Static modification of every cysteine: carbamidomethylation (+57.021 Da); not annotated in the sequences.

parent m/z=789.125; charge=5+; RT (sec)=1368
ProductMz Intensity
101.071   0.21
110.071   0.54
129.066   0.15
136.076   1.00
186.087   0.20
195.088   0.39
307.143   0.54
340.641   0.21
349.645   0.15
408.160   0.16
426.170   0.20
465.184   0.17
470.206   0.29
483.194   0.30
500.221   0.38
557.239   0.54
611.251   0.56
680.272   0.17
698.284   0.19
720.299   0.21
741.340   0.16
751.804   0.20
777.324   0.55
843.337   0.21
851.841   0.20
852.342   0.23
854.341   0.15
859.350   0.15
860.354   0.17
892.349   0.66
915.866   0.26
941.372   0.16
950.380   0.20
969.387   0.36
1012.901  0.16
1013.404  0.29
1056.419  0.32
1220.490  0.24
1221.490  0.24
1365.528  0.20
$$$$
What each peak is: y(2) +CK 307.143 | y(3) +Y 470.206 | y(4) +S 557.239 | y(5) +Y 720.299 | y(6) +G 777.324 | y(7) +D 892.349 | y(11) 1221.490 | y(13) +GS 1365.528 | y(14) 2+ +H 751.804 | y(16) 2+ +SQ 859.350 | y(18) 2+ +GY 969.387 | y(19) 2+ +S 1012.901 | y(20) 2+ +S 1056.419 | y(25) 3+ 843.337 | b(2) +HG 195.088 | b(5) +SGS 426.170 | b(6) +G 483.194 | b(7) +Q 611.251 | b(8) +S 698.284 | b(8) 2+ 349.645 | b(13) 1220.490 | b(19) 2+ 851.841 | b(20) 2+ +Q 915.866 | b(5)-H2O 408.160 | b(6)-H2O 465.184 | b(8)-H2O 680.272 | b(8)-H2O 2+ 340.641 | b(10)-H2O 854.341 | b(21)-H2O 2+ 950.380 | internal GQ 186.087 | immonium Q 101.071 | immonium H 110.071 | immonium Y 136.076 | b(19) 2+ M+1 852.342 | y(19) 2+ M+1 1013.404
Plausible peptides:
- HGSGSGQSSSYGQHGSGSGQSSGYSQHGSGSGQDGYSYCK (confidence 0.99)
Modified residues: only the fixed ones
Theoretical neutral mass: 3940.5600 Da
Share of listed intensity explained: 91%
Cleavages seen: 21 of 39
Protein: Hornerin (HRNR, Q86YZ3)
Residues: 2775-2814
Precursor neutral mass: 3940.589 Da

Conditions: The sample comes from Homo sapiens. The sample: material: breast tumour tissue (FFPE) spiked with super-SILAC mix. Cleaved with trypsin. Fragmentation method: HCD.